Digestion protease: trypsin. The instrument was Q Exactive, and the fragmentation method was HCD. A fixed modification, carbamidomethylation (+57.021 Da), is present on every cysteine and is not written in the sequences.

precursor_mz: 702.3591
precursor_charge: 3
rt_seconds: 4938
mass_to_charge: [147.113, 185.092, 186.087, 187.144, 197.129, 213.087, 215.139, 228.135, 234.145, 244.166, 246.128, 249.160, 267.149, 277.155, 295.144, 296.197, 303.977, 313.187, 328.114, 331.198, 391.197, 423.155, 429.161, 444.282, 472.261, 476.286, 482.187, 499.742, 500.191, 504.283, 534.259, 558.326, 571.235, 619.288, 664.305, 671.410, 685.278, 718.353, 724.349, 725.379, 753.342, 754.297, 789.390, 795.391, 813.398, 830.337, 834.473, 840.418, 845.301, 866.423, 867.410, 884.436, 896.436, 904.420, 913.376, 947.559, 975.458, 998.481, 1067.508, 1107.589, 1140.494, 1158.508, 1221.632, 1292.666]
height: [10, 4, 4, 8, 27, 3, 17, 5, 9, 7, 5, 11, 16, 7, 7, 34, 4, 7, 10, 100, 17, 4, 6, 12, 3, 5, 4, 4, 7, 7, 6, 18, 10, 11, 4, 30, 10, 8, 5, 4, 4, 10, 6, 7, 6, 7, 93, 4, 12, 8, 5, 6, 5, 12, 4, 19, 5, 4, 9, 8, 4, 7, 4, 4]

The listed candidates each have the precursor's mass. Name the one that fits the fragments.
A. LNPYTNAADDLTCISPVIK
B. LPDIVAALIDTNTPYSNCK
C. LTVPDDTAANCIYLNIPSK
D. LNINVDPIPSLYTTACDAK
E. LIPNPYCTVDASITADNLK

C, which is LTVPDDTAANCIYLNIPSK. The number of matched b and y ions is 2 for A, 1 for B, 17 for C, 2 for D and 1 for E.

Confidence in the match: 99%
Peak identities: 147.113 [y1], 234.145 [y2], 331.198 [y3], 444.282 [y4], 558.326 [y5], 671.410 [y6], 834.473 [y7], 947.559 [y8], 1107.589 [y9], 1221.632 [y10], 1292.666 [y11], 896.436 [y16²⁺], 215.139 [b2], 813.398 [b8], 884.436 [b9], 998.481 [b10], 1158.508 [b11], 313.187 [y3-H2O], 197.129 [b2-H2O], 296.197 [b3-H2O], 724.349 [b7-H2O], 795.391 [b8-H2O], 866.423 [b9-H2O], 1140.494 [b11-H2O], 187.144 [a2], 185.092 [int PS], 186.087 [int AN], 213.087 [int PD], 228.135 [int LN], 249.160 [int IY-CO], 277.155 [int IY], 328.114 [int PDD], 391.197 [int YLN], 429.161 [int PDDT], 504.283 [int IYLN], 571.235 [int PDDTAA]